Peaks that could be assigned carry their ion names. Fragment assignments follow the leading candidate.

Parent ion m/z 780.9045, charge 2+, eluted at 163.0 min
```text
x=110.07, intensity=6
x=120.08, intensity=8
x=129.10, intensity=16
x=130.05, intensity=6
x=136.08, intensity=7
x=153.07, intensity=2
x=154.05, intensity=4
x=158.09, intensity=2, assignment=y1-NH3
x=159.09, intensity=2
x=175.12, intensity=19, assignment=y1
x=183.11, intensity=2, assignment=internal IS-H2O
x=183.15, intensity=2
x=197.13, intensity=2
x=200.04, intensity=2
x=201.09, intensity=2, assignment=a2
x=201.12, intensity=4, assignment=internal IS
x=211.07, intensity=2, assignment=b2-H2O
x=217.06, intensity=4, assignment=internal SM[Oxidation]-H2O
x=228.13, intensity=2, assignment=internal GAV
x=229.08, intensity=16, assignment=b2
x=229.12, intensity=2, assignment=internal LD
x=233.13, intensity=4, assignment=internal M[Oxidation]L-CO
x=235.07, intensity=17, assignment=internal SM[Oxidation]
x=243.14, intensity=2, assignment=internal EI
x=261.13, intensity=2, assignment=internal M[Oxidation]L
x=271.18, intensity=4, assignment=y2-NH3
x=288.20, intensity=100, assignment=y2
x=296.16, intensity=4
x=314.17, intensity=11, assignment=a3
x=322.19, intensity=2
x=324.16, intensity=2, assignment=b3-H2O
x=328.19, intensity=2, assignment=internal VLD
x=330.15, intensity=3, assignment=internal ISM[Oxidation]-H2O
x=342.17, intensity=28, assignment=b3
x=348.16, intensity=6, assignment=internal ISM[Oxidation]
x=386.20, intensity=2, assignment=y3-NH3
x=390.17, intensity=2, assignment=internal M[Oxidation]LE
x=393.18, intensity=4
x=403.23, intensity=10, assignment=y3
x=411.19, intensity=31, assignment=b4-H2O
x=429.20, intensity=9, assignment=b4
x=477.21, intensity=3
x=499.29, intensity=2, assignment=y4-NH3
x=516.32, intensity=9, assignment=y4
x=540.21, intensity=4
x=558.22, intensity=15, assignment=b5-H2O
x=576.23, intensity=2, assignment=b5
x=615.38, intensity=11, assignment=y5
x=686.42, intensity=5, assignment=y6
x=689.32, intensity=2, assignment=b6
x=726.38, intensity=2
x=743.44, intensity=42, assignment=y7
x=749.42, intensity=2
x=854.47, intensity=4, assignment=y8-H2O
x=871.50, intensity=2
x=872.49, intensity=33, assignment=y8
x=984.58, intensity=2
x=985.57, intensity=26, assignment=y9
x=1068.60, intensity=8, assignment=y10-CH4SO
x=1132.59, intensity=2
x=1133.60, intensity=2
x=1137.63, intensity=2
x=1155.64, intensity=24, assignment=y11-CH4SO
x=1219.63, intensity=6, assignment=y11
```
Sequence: [Formyl]-AEISM[Oxidation]LEGAVLDIR
Reliability: 0.85
Not ruled out: something else (0.15)
Mods: formylation on the N-terminus and oxidation on M5
Monoisotopic mass: 1559.7865 Da
Precursor mass error: +5.1 ppm
Matched intensity: 85%
From protein: Glutathione S-transferase class-mu 26 kDa isozyme (P08515)
Neutral mass: 1559.794 Da

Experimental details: Sample source (organism): Homo sapiens. Recorded for this sample: strain: HEK293T; material: cells; genotype: HA-AKT1 overexpression; time: 48 h post transfection; extract: HA immunoprecipitation, AKT1 gel band. The digestion used trypsin. MS/MS on Orbitrap Fusion Lumos, fragmentation by HCD.